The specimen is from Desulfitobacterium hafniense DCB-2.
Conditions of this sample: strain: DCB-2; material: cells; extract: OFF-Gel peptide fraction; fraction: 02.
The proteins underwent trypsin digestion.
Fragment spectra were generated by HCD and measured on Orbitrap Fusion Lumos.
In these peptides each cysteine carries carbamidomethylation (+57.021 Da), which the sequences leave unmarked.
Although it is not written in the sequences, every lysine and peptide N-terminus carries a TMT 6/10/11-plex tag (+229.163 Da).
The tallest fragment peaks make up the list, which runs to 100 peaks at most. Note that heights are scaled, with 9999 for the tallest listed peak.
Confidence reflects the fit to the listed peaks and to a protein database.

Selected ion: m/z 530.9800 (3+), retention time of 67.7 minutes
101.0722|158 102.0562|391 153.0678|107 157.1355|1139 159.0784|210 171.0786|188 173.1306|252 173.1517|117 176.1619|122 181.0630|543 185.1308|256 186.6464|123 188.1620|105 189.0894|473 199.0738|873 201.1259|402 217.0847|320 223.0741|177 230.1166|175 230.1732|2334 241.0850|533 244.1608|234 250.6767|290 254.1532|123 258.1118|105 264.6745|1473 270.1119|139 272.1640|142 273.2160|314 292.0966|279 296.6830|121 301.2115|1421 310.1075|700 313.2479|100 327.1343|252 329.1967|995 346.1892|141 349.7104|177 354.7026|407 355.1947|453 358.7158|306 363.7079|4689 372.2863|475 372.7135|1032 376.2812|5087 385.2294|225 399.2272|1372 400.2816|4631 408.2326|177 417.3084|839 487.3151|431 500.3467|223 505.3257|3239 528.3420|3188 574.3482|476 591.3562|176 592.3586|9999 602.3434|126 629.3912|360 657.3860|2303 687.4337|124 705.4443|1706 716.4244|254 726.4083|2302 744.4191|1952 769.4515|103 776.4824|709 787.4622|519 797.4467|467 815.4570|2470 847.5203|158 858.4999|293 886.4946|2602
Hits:
  AVQESAAISEK | very strong, 99%
Molecular formula: C63[13C]8H121N15[15N]2O23; Calculated monoisotopic mass: 1589.9030 Da; Mass error: +9.5 ppm; Explained intensity: 76%; Protein: Alanine--tRNA ligase (alaS, Q24UT2); Protein positions: 437-447; Precursor neutral mass: 1589.918 Da; Order not shown by the fragments: none
Ion assignments: {"y3": 592.36, "y1": 376.28, "b2": 400.28, "y2": 505.33, "b3": 528.34, "b7": 886.49, "b6": 815.46, "intact tag": 230.17, "b4": 657.39, "b5-H2O": 726.41, "b5": 744.42, "y4": 705.44, "b1": 301.21, "int. AI-CO": 157.14, "int. ES-H2O": 199.07, "y5": 776.48, "a6": 787.46, "y3-H2O": 574.35, "a2": 372.29, "int. ES-CO": 189.09, "b6-H2O": 797.45, "y2-H2O": 487.32, "int. IS": 201.13, "immonium E": 102.06, "a4": 629.39, "int. ES": 217.08, "a1": 273.22, "a7": 858.50, "int. AI": 185.13, "a5": 716.42, "int. IS-CO": 173.13, "y2-H2O^2": 244.16, "a3": 500.35, "int. SA": 159.08, "int. SAA": 230.12, "y6": 847.52, "immonium Q": 101.07, "int. AIS": 272.16, "y4-H2O": 687.43, "int. AIS-H2O": 254.15, "y3^2": 296.68, "int. QE": 258.11}